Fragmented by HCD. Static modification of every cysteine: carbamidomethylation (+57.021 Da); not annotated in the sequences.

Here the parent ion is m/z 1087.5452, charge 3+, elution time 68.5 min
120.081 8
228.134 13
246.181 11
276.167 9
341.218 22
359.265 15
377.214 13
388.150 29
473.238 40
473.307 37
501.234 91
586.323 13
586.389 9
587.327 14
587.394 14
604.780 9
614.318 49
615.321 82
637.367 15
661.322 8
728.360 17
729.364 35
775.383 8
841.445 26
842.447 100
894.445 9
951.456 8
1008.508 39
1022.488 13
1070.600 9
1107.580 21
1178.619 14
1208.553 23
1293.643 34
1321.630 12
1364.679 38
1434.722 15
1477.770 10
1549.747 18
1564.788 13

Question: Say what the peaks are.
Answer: y8 at 1008.508, y12 at 1364.679, y11 at 1293.643, b12 at 1208.553, y9 at 1107.580, b15 at 1549.747, y5 at 637.367, b14 at 1434.722, y10 at 1178.619, y14 at 1564.788, b10 at 1022.488, y3 at 377.214, b13 at 1321.630, y13 at 1477.770, b12²⁺ at 604.780, y2 at 276.167, b15²⁺ at 775.383, b13²⁺ at 661.322, b9 at 951.456, imm(F) at 120.081

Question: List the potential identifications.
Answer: TTRTPSSYGAGELLDFSLADAVNQEFLTTR (secure)